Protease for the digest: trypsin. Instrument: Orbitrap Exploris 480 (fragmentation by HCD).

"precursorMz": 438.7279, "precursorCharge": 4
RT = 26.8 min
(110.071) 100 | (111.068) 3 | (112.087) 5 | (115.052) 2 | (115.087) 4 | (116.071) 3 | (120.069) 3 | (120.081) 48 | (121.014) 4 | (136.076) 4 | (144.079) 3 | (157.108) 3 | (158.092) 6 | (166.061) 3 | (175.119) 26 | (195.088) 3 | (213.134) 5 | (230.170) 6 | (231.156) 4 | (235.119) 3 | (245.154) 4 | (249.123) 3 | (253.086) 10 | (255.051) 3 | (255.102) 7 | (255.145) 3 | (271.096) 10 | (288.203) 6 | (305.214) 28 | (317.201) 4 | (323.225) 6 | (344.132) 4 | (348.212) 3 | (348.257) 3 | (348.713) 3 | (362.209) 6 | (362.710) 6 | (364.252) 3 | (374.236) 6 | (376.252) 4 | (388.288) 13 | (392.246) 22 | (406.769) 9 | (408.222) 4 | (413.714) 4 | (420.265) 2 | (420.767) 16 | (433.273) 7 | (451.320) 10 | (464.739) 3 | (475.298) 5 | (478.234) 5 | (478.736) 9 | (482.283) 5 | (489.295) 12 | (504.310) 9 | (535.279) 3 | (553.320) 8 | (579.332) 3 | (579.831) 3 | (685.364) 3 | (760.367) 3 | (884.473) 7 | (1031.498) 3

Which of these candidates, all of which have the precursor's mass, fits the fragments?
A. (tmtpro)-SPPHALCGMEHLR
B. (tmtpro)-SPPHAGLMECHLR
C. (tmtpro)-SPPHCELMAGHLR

Option C. The matched b and y ions number 6 for A, 6 for B and 10 for C.

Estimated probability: 99%
Ion assignments: Imm-H (110.071), tag ion (305.214), y1+ (175.119), b1+ (392.246), b2+ (489.295), y5+ (553.320), y1-NH3+ (158.092), b4++ (362.209), y2+ (288.203), b6++ (478.234), y4+ (482.283), Imm-R-NH3 (112.087), y3++ (213.134), b5++ (413.714), y1-H2O+ (157.108), a1+ (364.252)